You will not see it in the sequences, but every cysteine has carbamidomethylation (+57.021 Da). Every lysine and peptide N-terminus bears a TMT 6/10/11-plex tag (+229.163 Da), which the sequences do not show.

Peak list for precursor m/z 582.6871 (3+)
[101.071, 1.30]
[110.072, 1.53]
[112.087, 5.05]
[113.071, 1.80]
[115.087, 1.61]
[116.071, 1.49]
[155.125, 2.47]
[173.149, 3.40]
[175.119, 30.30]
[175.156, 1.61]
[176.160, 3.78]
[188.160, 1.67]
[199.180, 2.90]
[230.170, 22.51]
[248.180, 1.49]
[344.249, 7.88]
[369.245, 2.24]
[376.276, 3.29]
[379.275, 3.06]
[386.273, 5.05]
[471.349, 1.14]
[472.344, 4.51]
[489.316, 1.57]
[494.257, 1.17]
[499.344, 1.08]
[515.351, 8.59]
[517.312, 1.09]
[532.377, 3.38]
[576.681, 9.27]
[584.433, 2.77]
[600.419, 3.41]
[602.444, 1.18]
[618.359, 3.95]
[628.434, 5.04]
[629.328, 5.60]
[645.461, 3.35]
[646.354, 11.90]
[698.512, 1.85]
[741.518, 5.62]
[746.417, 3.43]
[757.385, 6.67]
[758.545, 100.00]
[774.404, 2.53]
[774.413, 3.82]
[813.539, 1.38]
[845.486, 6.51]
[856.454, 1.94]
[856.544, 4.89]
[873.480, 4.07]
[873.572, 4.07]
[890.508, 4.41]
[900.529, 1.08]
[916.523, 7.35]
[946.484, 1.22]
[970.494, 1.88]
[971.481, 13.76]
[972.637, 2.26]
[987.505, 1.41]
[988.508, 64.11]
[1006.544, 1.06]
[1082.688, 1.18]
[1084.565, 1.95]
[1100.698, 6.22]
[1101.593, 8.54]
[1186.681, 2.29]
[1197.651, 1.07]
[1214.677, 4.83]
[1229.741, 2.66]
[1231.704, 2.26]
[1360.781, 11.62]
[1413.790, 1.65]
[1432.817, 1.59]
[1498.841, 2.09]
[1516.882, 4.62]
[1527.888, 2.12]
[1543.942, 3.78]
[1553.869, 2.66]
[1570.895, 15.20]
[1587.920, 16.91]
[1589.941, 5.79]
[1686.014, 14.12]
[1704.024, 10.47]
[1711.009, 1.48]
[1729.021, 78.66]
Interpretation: RMEQVDLIKR
Assignment confidence: confident, 99%
Other candidates: none found
Intensity explained: 62%
Backbone bonds with an ion: 9 of 9
Protein: HTH-type transcriptional regulator MgrA (mgrA, P0C1S0)
Residues: 75-84
Taxon: Staphylococcus aureus
Identified fragments: 175.119 [y1]; 532.377 [y2]; 645.461 [y3]; 758.545 [y4]; 873.572 [y5]; 972.637 [y6]; 1100.698 [y7]; 1229.741 [y8]; 1360.781 [y9]; 386.273 [b1]; 517.312 [b2]; 646.354 [b3]; 774.413 [b4]; 873.480 [b5]; 988.508 [b6]; 1101.593 [b7]; 1214.677 [b8]; 515.351 [y2-NH3]; 628.434 [y3-NH3]; 741.518 [y4-NH3]; 856.544 [y5-NH3]; 1082.688 [y7-H2O]; 629.328 [b3-NH3]; 757.385 [b4-NH3]; 856.454 [b5-NH3]; 970.494 [b6-H2O]; 971.481 [b6-NH3]; 1084.565 [b7-NH3]; 1197.651 [b8-NH3]; 489.316 [a2]; 618.359 [a3]; 746.417 [a4]; 845.486 [a5]; 1186.681 [a8]; 576.681 [precursor-H2O+++]; 471.349 [internal-IK]; 584.433 [internal-LIK]; 101.071 [imm(Q)]; 112.087 [imm(R-NH3)]; 230.170 [cleaved tag]

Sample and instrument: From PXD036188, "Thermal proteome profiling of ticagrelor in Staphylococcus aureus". The sample analysed here came from Staphylococcus aureus. Digestion was done with trypsin. Instrument: Q Exactive.